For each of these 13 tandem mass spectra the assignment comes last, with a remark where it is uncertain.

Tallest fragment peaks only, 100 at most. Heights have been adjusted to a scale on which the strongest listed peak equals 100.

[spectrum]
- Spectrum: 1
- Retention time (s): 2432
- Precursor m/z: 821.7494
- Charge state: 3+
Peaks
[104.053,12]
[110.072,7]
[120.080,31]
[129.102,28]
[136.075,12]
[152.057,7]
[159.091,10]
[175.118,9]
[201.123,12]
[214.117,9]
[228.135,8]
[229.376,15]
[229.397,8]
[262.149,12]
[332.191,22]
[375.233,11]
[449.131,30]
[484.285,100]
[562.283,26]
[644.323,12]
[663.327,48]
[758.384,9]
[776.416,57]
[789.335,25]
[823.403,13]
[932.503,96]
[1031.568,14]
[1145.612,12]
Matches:
1. MSDDIAGVVETSLNVGVITTEANK: 0.90
Error: +2.2 ppm | Cleavages seen: 9 of 23 | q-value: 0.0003 | Order not shown by the fragments: M1-D4, I5-V8, V9-L13, G16-V17, T20-E21, A22-K24
Fragment ions: 932.503 (y9+) | 776.416 (y7+) | 663.327 (y6+) | 449.131 (b4+) | 129.102 (y1-H2O+) | 562.283 (y5+) | 789.335 (b8+) | 332.191 (y3+) | 1031.568 (y10+) | 201.123 (int. SL) | 1145.612 (y11+) | 104.053 (M immonium) | 214.117 (int. NV) | 228.135 (int. LN)

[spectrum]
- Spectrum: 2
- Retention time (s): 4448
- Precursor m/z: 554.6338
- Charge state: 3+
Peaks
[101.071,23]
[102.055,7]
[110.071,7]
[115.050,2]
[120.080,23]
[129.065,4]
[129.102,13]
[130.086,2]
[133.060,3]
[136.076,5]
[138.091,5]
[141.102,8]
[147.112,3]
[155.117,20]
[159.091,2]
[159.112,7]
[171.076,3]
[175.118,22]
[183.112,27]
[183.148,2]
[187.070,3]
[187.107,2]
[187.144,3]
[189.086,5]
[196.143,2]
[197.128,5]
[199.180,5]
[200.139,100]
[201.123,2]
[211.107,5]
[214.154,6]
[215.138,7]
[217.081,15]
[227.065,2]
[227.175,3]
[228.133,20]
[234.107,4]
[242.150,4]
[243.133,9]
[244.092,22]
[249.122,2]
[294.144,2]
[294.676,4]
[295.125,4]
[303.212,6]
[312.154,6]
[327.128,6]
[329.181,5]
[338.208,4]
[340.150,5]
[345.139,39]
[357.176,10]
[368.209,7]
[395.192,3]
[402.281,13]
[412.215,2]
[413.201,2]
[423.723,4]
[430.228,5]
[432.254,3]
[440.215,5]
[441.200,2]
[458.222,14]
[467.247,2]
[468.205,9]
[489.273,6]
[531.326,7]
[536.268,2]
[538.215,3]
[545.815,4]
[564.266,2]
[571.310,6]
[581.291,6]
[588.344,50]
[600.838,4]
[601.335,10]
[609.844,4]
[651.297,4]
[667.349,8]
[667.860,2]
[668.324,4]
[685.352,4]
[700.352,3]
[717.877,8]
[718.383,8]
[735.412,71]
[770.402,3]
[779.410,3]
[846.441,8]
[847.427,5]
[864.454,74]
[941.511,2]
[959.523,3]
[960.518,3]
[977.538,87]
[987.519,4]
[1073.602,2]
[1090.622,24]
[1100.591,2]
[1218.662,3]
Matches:
1. NLTDQILEFGEVKR: 0.99
Error: +0.7 ppm | Cleavages seen: 12 of 13 | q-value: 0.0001 | Order not shown by the fragments: N1-L2
Fragment ions: 200.139 (a2+) | 977.538 (y8+) | 864.454 (y7+) | 735.412 (y6+) | 588.344 (y5+) | 345.139 (int. TDQ) | 1090.622 (y9+) | 120.080 (F immonium) | 101.071 (Q immonium) | 175.118 (y1+) | 244.092 (int. DQ) | 228.133 (b2+) | 217.081 (int. TD) | 458.222 (int. LTDQ) | 402.281 (y3+) | 357.176 (int. DQI) | 601.335 (y10-NH3++) | 243.133 (int. LE) | 846.441 (y7-H2O+) | 718.383 (y6-NH3+) | 717.877 (y12++) | 102.055 (E immonium) | 531.326 (y4+) | 215.138 (int. LT) | 368.209 (y6++) | 303.212 (y2+) | 312.154 (b3-NH3+) | 489.273 (y8++) | 214.154 (int. QI-CO) | 327.128 (int. TDQ-H2O) | 329.181 (b3+) | 189.086 (int. TD-CO) | 211.107 (b2-NH3+) | 199.180 (int. IL-CO) | 197.128 (int. LT-H2O) | 847.427 (y7-NH3+) | 423.723 (y7-H2O++) | 242.150 (int. QI) | 545.815 (y9++) | 294.676 (y5++) | 685.352 (b6+) | 600.838 (y10-H2O++) | 668.324 (b6-NH3+) | 609.844 (y10++) | 187.144 (int. LT-CO) | 960.518 (y8-NH3+) | 227.175 (int. IL) | 187.070 (int. GE) | 959.523 (y8-H2O+) | 1073.602 (y9-NH3+)

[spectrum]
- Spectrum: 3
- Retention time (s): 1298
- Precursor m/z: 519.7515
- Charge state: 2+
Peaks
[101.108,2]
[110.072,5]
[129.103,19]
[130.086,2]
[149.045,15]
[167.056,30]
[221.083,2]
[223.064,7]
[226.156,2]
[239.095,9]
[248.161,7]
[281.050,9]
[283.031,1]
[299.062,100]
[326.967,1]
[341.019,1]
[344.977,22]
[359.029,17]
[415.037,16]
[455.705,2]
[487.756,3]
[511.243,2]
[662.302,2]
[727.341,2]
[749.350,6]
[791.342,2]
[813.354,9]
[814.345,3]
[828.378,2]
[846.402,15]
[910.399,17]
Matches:
1. KPSM[+15.9949]AMETK: 0.55
2. KPSMAM[+15.9949]ETK: 0.35
Too few site-determining ions to place the modification firmly.
Fragment ions under the best match: 129.103 (y1-H2O+) | 910.399 (y8+) | 846.402 (y8-CH4SO+) | 813.354 (y7+) | 248.161 (y2+) | 749.350 (y7-CH4SO+) | 487.756 (prec-CH4SO++) | 511.243 (prec-NH3++) | 662.302 (b6+) | 791.342 (b7+) | 101.108 (a1+) | 130.086 (y1-NH3+) | 226.156 (b2+) | 727.341 (b7-CH4SO+) | 455.705 (y8++)

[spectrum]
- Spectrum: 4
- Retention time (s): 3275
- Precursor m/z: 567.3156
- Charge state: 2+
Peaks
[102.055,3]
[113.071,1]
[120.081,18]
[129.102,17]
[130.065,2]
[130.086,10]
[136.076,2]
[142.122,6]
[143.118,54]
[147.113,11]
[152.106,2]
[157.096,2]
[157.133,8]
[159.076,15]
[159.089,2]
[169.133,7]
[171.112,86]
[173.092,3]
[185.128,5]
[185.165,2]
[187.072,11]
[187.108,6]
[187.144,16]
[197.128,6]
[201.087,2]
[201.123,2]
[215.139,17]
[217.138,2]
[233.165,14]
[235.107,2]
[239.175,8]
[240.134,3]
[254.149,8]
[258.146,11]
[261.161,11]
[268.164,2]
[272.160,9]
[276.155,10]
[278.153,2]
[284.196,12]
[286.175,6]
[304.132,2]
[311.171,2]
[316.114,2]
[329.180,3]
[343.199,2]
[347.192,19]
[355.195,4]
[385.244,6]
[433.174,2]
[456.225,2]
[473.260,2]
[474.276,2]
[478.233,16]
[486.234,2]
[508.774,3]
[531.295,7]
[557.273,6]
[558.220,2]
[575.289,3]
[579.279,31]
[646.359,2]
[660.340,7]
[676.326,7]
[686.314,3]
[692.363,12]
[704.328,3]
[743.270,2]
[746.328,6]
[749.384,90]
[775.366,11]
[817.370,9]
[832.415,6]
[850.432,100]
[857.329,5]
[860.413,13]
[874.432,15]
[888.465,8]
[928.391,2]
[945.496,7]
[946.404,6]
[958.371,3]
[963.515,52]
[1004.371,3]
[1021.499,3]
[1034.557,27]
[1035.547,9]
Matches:
1. VALTGLTMAEK: 0.99
Error: +0.4 ppm | Cleavages seen: 10 of 10 | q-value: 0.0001 | Order not shown by the fragments: none
Fragment ions: 850.432 (y8+) | 749.384 (y7+) | 171.112 (b2+) | 143.118 (a2+) | 963.515 (y9+) | 579.279 (y5+) | 1034.557 (y10+) | 347.192 (y3+) | 129.102 (y1-H2O+) | 215.139 (int. LT) | 478.233 (y4+) | 187.144 (int. LT-CO) | 159.076 (int. TG) | 284.196 (b3+) | 692.363 (y6+) | 147.113 (y1+) | 258.146 (y2-H2O+) | 276.155 (y2+) | 130.086 (y1-NH3+) | 272.160 (int. LTG) | 157.133 (int. AL-CO) | 254.149 (int. LTG-H2O) | 197.128 (int. LT-H2O) | 832.415 (y8-H2O+) | 286.175 (int. ALT) | 385.244 (b4+) | 185.128 (int. AL) | 329.180 (y3-H2O+) | 102.055 (E immonium) | 173.092 (int. AE-CO) | 508.774 (y10-H2O++) | 433.174 (int. TMAE) | 268.164 (int. ALT-H2O) | 304.132 (int. TMA) | 473.260 (y9-H2O++) | 201.087 (int. AE) | 343.199 (int. ALTG)

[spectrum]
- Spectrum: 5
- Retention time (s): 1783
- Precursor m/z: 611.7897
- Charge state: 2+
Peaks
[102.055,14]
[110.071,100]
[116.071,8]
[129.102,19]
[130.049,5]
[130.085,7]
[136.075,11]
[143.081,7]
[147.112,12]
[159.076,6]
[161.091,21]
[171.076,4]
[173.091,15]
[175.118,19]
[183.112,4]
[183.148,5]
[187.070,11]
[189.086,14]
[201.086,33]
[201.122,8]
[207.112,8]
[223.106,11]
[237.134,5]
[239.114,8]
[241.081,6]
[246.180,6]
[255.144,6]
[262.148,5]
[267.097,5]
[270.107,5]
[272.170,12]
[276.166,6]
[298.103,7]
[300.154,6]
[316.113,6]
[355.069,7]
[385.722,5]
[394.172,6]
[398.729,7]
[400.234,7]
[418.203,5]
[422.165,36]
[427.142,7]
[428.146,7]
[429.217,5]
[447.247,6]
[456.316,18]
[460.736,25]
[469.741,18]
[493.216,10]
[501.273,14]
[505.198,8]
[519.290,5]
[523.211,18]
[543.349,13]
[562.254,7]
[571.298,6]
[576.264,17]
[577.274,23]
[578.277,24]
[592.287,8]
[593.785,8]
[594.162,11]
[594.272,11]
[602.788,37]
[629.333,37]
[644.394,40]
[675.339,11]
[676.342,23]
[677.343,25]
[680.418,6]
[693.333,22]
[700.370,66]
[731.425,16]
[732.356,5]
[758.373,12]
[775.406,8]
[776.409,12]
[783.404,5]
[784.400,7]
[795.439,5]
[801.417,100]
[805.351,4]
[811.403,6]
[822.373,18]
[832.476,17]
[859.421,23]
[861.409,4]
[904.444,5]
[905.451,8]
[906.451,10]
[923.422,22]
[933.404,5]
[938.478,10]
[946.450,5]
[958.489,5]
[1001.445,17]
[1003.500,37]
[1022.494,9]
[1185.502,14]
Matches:
1. AEVTETVM[+15.9949]NGR: 0.99
Error: -0.9 ppm | Cleavages seen: 8 of 10 | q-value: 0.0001 | Order not shown by the fragments: M8-G10
Fragment ions: 602.788 (prec-H2O++) | 629.333 (y6-CH4SO+) | 201.086 (b2+) | 859.421 (y8-CH4SO+) | 923.422 (y8+) | 693.333 (y6+) | 175.118 (y1+) | 822.373 (y7+) | 576.264 (y10++) | 173.091 (a2+) | 102.055 (E immonium) | 758.373 (y7-CH4SO+) | 493.216 (y4+) | 1022.494 (y9+) | 592.287 (y5+) | 300.154 (b3+) | 958.489 (y9-CH4SO+) | 429.217 (y4-CH4SO+) | 805.351 (y7-NH3+)

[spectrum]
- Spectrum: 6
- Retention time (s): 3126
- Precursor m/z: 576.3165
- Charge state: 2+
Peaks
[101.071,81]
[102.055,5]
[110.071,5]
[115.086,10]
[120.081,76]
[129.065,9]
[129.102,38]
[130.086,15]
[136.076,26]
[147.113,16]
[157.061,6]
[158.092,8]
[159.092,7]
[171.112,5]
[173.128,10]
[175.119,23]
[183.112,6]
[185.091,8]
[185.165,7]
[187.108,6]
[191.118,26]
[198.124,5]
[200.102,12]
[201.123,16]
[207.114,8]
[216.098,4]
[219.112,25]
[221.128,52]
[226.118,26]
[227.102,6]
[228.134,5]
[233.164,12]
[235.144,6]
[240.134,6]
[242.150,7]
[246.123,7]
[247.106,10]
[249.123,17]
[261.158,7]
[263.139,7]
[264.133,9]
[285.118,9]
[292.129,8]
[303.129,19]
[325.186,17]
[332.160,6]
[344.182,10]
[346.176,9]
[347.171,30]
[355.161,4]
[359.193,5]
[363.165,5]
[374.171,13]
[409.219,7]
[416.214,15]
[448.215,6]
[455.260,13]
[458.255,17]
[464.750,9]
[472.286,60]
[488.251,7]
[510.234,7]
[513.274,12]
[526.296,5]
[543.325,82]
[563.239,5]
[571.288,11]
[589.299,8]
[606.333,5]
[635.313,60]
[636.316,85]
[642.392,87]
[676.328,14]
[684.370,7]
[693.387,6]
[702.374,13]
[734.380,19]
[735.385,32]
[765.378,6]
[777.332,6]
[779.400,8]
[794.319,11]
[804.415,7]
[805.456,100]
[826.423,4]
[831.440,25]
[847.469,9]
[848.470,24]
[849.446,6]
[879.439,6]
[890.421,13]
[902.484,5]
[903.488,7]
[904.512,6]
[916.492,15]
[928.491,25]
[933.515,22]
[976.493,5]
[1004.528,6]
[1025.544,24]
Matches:
1. FAQYVAPSLR: 0.99
Error: +4.3 ppm | Cleavages seen: 6 of 9 | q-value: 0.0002 | Order not shown by the fragments: F1-A2, P7-L9
Fragment ions: 805.456 (y7+) | 642.392 (y6+) | 543.325 (y5+) | 101.071 (Q immonium) | 120.081 (F immonium) | 472.286 (y4+) | 347.171 (b3+) | 191.118 (a2+) | 136.076 (Y immonium) | 219.112 (b2+) | 175.119 (y1+) | 933.515 (y8+) | 458.255 (y8-H2O++) | 916.492 (y8-NH3+) | 455.260 (y4-NH3+) | 158.092 (y1-NH3+) | 510.234 (b4+) | 363.165 (int. AQY) | 526.296 (y5-NH3+)

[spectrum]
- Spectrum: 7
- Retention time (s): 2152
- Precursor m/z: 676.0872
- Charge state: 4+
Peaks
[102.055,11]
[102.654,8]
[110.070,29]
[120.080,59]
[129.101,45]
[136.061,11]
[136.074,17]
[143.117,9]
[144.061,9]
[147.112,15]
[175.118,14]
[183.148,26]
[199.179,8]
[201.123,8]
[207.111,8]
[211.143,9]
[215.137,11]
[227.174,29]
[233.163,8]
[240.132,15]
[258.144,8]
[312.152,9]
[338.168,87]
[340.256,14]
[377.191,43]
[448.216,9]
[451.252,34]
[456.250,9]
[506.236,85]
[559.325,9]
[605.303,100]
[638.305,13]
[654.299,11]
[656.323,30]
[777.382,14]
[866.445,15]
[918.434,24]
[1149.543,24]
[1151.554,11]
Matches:
1. EKSPDVPIVFMTAHGSIDTAVEAMR: 0.90
Error: -2.0 ppm | Cleavages seen: 9 of 24 | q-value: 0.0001 | Order not shown by the fragments: E1-K2, S3-V6, P7-I8, V9-H14, G15-D18, T19-A20, A23-M24
Fragment ions: 605.303 (y5+) | 506.236 (y4+) | 120.080 (F immonium) | 377.191 (y3+) | 656.323 (b6+) | 110.070 (H immonium) | 183.148 (int. PI-CO) | 918.434 (y17++) | 1149.543 (y11+) | 866.445 (b8+) | 240.132 (b2-H2O+) | 777.382 (y7+) | 175.118 (y1+) | 638.305 (b6-H2O+) | 102.055 (a1+) | 211.143 (int. PI) | 312.152 (int. PDV) | 201.123 (int. SI) | 258.144 (b2+)

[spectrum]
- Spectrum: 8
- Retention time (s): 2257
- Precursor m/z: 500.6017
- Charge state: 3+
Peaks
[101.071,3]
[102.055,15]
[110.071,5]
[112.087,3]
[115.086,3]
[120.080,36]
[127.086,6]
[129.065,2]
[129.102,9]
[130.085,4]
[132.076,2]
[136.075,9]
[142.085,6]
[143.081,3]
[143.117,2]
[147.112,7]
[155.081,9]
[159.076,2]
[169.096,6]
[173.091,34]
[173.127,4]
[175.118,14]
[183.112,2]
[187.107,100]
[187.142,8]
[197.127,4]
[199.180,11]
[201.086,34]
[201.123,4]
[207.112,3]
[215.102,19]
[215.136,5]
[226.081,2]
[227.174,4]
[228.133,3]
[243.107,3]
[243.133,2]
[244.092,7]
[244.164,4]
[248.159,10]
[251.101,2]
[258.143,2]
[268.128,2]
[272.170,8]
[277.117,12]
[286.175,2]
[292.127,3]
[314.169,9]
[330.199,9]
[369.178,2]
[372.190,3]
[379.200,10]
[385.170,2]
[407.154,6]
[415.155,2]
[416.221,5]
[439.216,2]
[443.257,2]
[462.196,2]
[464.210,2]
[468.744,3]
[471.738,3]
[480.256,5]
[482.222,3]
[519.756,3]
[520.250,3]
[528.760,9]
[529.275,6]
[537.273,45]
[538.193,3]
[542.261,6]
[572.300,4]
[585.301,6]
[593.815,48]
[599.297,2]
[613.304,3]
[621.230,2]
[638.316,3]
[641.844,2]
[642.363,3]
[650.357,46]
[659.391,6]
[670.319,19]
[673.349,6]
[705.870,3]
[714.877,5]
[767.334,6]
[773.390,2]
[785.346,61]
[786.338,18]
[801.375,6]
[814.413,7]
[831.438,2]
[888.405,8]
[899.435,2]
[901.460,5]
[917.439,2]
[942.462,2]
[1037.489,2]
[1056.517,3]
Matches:
1. AEIINQGDINTRR: 0.99
Error: -1.3 ppm | Cleavages seen: 8 of 12 | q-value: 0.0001 | Order not shown by the fragments: G7-D8, I9-R12
Fragment ions: 593.815 (y10++) | 650.357 (y11++) | 537.273 (y9++) | 173.091 (a2+) | 201.086 (b2+) | 102.055 (E immonium) | 175.118 (y1+) | 379.200 (y6-NH3++) | 330.199 (y5++) | 528.760 (y9-NH3++) | 314.169 (b3+) | 814.413 (y7-NH3+) | 659.391 (y5+) | 585.301 (y10-NH3++) | 714.877 (y12++) | 416.221 (y7++) | 480.256 (y8++) | 1056.517 (y9-NH3+) | 705.870 (y12-H2O++) | 471.738 (y8-NH3++) | 101.071 (Q immonium) | 642.363 (y5-NH3+) | 112.087 (R-NH3 immonium) | 942.462 (y8-NH3+) | 641.844 (y11-NH3++) | 831.438 (y7+) | 415.155 (int. NQGD) | 286.175 (a3+)

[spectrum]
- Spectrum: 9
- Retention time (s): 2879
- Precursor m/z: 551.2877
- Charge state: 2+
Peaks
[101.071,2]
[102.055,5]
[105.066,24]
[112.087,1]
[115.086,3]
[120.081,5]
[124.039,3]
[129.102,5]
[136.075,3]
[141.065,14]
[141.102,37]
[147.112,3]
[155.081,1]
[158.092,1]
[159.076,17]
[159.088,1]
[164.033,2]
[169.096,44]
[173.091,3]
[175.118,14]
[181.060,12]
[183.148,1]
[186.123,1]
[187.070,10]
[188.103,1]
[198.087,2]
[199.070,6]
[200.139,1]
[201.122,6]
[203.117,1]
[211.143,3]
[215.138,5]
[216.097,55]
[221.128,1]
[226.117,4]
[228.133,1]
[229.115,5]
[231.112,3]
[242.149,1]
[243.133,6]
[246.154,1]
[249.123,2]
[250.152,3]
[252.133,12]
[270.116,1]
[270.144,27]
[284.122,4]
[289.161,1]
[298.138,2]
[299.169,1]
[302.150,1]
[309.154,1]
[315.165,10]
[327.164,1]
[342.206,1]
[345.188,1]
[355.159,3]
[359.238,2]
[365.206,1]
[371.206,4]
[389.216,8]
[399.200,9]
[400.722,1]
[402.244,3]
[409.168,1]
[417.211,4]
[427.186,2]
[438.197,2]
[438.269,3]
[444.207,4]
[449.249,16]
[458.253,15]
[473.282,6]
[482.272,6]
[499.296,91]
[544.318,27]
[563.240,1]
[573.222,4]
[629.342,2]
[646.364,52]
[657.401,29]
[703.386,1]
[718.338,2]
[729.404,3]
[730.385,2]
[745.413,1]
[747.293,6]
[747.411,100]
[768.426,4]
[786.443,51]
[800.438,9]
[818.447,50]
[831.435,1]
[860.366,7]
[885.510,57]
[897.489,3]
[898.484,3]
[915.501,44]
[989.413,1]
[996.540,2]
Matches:
1. GEPATFPLNR: 0.99
Error: -0.6 ppm | Cleavages seen: 8 of 9 | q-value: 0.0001 | Order not shown by the fragments: G1-E2
Fragment ions: 747.411 (y6+) | 499.296 (y4+) | 646.364 (y5+) | 818.447 (y7+) | 915.501 (y8+) | 169.096 (int. PA) | 141.102 (int. PA-CO) | 270.144 (int. PAT) | 159.076 (a2+) | 449.249 (y8-H2O++) | 458.253 (y8++) | 175.118 (y1+) | 252.133 (int. PAT-H2O) | 187.070 (b2+) | 800.438 (y7-H2O+) | 482.272 (y4-NH3+) | 102.055 (E immonium) | 120.081 (F immonium) | 417.211 (int. PATF) | 284.122 (b3+) | 231.112 (int. TF-H2O) | 211.143 (int. PL) | 355.159 (b4+) | 402.244 (y3+) | 897.489 (y8-H2O+) | 173.091 (int. AT) | 729.404 (y6-H2O+) | 438.197 (b5-H2O+) | 249.123 (int. TF) | 298.138 (int. EPA) | 629.342 (y5-NH3+) | 730.385 (y6-NH3+) | 221.128 (int. TF-CO) | 158.092 (y1-NH3+) | 200.139 (int. LN-CO) | 327.164 (a4+) | 289.161 (y2+) | 400.722 (y7-H2O++) | 228.133 (int. LN) | 155.081 (int. AT-H2O) | 112.087 (R-NH3 immonium) | 183.148 (int. PL-CO) | 365.206 (y6-H2O++)

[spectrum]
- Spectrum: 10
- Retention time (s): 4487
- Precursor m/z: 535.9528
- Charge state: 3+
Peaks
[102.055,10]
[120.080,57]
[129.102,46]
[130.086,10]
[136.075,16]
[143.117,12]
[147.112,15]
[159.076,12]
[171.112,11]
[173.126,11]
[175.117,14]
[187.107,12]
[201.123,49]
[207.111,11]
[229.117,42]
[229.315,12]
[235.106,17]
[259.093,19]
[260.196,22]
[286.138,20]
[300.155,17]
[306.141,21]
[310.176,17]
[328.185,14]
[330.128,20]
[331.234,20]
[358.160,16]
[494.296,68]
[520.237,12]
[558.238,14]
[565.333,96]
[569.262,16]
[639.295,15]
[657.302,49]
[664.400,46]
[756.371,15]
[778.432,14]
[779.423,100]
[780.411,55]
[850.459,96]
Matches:
1. EVVEEAVADVAYALK: 0.99
Error: +4.2 ppm | Cleavages seen: 11 of 14 | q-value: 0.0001 | Order not shown by the fragments: E1-V2, E4-A6
Fragment ions: 779.423 (y7+) | 850.459 (y8+) | 565.333 (y5+) | 494.296 (y4+) | 657.302 (b6+) | 201.123 (a2+) | 129.102 (y1-H2O+) | 664.400 (y6+) | 229.117 (b2+) | 260.196 (y2+) | 306.141 (int. AYA) | 331.234 (y3+) | 330.128 (int. EEA) | 286.138 (int. VAD) | 259.093 (int. EE) | 300.155 (int. EAV) | 310.176 (b3-H2O+) | 235.106 (int. AY) | 358.160 (int. VEE) | 136.075 (Y immonium) | 639.295 (b6-H2O+) | 147.112 (y1+) | 756.371 (b7+) | 328.185 (b3+) | 143.117 (int. AV-CO) | 171.112 (int. AV) | 207.111 (int. AY-CO) | 130.086 (y1-NH3+) | 102.055 (a1+)

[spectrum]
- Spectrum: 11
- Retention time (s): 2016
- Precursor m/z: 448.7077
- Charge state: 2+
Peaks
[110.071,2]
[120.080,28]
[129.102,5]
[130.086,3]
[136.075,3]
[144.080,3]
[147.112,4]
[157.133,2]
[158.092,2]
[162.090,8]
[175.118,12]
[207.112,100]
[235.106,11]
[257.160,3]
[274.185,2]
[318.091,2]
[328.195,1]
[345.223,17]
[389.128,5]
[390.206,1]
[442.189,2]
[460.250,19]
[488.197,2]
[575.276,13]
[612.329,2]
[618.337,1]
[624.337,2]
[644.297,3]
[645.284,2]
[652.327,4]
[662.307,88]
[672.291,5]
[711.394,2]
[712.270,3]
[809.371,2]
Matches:
1. SFSDDAVR: 0.99
Error: -3.0 ppm | Cleavages seen: 7 of 7 | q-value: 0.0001 | Order not shown by the fragments: none
Fragment ions: 207.112 (a2+) | 662.307 (y6+) | 120.080 (F immonium) | 460.250 (y4+) | 345.223 (y3+) | 575.276 (y5+) | 175.118 (y1+) | 235.106 (b2+) | 389.128 (int. SDDA) | 644.297 (y6-H2O+) | 257.160 (y2-NH3+) | 809.371 (y7+) | 318.091 (int. SDD) | 274.185 (y2+) | 158.092 (y1-NH3+) | 645.284 (y6-NH3+) | 328.195 (y3-NH3+)

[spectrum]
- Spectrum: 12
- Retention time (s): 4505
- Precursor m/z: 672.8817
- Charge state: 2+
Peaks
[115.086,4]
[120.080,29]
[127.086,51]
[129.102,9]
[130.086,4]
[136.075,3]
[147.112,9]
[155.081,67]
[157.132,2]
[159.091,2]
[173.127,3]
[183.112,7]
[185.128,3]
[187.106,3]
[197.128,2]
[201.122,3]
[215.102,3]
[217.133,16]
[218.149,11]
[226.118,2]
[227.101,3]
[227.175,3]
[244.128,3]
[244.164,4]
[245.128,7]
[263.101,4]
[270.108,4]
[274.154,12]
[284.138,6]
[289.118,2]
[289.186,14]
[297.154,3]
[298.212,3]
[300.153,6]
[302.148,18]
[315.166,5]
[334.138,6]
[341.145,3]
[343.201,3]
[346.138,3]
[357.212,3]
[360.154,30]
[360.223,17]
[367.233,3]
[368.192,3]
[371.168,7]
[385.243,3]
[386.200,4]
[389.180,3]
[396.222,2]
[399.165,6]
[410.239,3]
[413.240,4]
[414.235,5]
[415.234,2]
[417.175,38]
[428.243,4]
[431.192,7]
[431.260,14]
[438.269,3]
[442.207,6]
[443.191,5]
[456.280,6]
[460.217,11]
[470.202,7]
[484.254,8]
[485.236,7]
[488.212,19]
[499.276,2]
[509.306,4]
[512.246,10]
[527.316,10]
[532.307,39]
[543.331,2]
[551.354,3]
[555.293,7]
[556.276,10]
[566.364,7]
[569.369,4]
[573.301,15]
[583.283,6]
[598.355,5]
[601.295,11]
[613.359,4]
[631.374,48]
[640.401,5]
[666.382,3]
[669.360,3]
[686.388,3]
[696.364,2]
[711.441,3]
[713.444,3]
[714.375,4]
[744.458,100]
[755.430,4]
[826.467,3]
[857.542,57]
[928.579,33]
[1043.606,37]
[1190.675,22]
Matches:
1. GPFDAILVTAAAAK: 0.99
Error: +2.9 ppm | Cleavages seen: 12 of 13 | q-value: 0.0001 | Order not shown by the fragments: G1-P2
Fragment ions: 744.458 (y8+) | 155.081 (b2+) | 857.542 (y9+) | 127.086 (a2+) | 631.374 (y7+) | 532.307 (y6+) | 417.175 (b4+) | 1043.606 (y11+) | 928.579 (y10+) | 360.154 (int. PFD) | 120.080 (F immonium) | 1190.675 (y12+) | 488.212 (b5+) | 302.148 (b3+) | 360.223 (y4+) | 217.133 (int. PF-CO) | 573.301 (a6+) | 289.186 (y3+) | 431.260 (y5+) | 274.154 (a3+) | 218.149 (y2+) | 460.217 (a5+) | 601.295 (b6+) | 147.112 (y1+) | 129.102 (y1-H2O+) | 245.128 (int. PF) | 431.192 (int. PFDA) | 470.202 (b5-H2O+) | 456.280 (y10-NH3++) | 399.165 (b4-H2O+) | 583.283 (b6-H2O+) | 284.138 (b3-H2O+) | 334.138 (int. FDA) | 300.153 (int. DAI) | 414.235 (y5-NH3+) | 315.166 (int. TAAA) | 413.240 (int. DAIL) | 714.375 (b7+) | 130.086 (y1-NH3+) | 263.101 (int. FD) | 613.359 (y7-H2O+) | 201.122 (y2-NH3+) | 244.128 (int. TAA) | 686.388 (a7+) | 298.212 (int. AIL) | 389.180 (a4+) | 385.243 (int. LVTA) | 227.175 (int. IL) | 185.128 (int. AI) | 157.132 (int. AI-CO) | 696.364 (b7-H2O+) | 226.118 (int. TAA-H2O)

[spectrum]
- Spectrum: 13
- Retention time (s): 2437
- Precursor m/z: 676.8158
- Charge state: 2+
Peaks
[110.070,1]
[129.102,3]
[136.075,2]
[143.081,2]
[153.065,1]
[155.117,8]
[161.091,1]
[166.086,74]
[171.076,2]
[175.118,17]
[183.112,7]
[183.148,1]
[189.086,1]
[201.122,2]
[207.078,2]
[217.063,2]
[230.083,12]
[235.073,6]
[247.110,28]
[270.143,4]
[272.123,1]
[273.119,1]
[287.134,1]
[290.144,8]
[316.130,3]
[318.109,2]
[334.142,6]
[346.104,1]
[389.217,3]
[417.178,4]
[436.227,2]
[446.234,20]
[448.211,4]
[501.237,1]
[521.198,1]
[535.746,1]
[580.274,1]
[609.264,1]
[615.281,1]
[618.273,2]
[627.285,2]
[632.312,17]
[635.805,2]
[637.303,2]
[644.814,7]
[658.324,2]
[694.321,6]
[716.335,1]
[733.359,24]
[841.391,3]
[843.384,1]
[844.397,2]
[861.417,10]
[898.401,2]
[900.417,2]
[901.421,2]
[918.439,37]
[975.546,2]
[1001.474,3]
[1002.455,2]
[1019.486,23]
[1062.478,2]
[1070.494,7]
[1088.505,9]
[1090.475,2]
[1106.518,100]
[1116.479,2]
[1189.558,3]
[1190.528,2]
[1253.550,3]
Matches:
1. VM[+15.9949]STGQTWGVDR: 0.99
Error: -1.5 ppm | Cleavages seen: 10 of 11 | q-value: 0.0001 | Order not shown by the fragments: G9-V10
Fragment ions: 1106.518 (y10+) | 918.439 (y8+) | 247.110 (b2+) | 733.359 (y6+) | 1019.486 (y9+) | 446.234 (y4+) | 175.118 (y1+) | 632.312 (y5+) | 861.417 (y7+) | 1088.505 (y10-H2O+) | 290.144 (y2+) | 644.814 (prec-CH4SO++) | 183.112 (b2-CH4SO+) | 334.142 (b3+) | 235.073 (int. M[+15.9949]S) | 417.178 (b4-H2O+) | 270.143 (b3-CH4SO+) | 1189.558 (y11-CH4SO+) | 1001.474 (y9-H2O+) | 316.130 (b3-H2O+) | 1253.550 (y11+) | 844.397 (y7-NH3+) | 901.421 (y8-NH3+) | 171.076 (int. ST-H2O) | 618.273 (y11-H2O++) | 1002.455 (y9-NH3+) | 217.063 (int. M[+15.9949]S-H2O) | 900.417 (b9-CH4SO+) | 207.078 (int. M[+15.9949]S-CO) | 627.285 (y11++) | 161.091 (int. ST-CO) | 615.281 (y5-NH3+) | 287.134 (int. TGQ) | 272.123 (int. GVD) | 273.119 (y2-NH3+) | 189.086 (int. ST) | 716.335 (y6-NH3+) | 501.237 (y9-H2O++)

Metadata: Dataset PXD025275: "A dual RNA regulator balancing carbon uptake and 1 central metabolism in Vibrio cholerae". The biological source of the sample is Vibrio cholerae O1 biovar El Tor str. N16961. Recorded for this sample: material: cell lysate immunoprecipitate; genotype: wild type with SPA-tagged vcdP over-expression plasmid; treatment: anti-FLAG pull-down; medium: LB; time: mid-log phase. Enzyme: trypsin. Instrument: Q Exactive Plus (fragmentation by HCD).